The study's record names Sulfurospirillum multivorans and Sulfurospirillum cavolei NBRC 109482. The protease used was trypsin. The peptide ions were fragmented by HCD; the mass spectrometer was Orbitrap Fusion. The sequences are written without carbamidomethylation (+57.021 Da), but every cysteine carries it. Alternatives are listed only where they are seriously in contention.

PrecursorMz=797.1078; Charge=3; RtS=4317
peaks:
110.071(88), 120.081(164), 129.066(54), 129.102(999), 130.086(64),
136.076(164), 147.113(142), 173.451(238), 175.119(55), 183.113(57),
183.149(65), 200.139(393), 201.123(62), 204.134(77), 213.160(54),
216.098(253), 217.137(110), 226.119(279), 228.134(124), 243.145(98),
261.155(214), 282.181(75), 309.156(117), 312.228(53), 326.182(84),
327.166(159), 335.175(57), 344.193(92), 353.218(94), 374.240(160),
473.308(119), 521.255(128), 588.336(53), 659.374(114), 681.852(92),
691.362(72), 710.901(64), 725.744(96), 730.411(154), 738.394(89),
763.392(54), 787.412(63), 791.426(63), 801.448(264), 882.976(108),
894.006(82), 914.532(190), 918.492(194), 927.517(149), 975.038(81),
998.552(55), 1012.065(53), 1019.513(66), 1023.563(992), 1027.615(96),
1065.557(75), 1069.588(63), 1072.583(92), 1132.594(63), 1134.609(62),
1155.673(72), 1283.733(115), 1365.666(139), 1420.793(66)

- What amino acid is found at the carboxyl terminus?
  It is lysine (K).

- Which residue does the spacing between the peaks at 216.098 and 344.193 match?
  gap=128.095; residue=lysine (K); residue mass=128.095

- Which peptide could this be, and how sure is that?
  #1 TNKPIAAICHGAQLLAAADVLGGK [high]

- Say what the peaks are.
  m/z 129.10: y1-H2O
m/z 1023.56: y21++
m/z 801.45: y9
m/z 216.10: b2
m/z 261.16: y3
m/z 918.49: y19++
m/z 914.53: y10
m/z 374.24: y4
m/z 327.17: b3-NH3
m/z 730.41: y8
m/z 147.11: y1
m/z 228.13: internal-LGG
m/z 473.31: y5
m/z 1283.73: y14
m/z 659.37: y7
m/z 882.98: y18++
m/z 243.15: y3-H2O
m/z 1027.62: y11
m/z 353.22: internal-PIAA
m/z 681.85: b13++
m/z 344.19: b3
m/z 738.39: b14++
m/z 110.07: imm H
m/z 326.18: b3-H2O
m/z 975.04: y20++
m/z 204.13: y2
m/z 282.18: internal-PIA
m/z 1155.67: y12
m/z 1420.79: y15
m/z 710.90: y15++
m/z 130.09: y1-NH3
m/z 791.43: precursor-NH3+++
m/z 213.16: internal-VL
m/z 129.07: internal-GA
m/z 588.34: y6

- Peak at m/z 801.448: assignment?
  At m/z 801.448 the ion is y9, which denotes the last 9 residues (AAADVLGGK), charge 1+.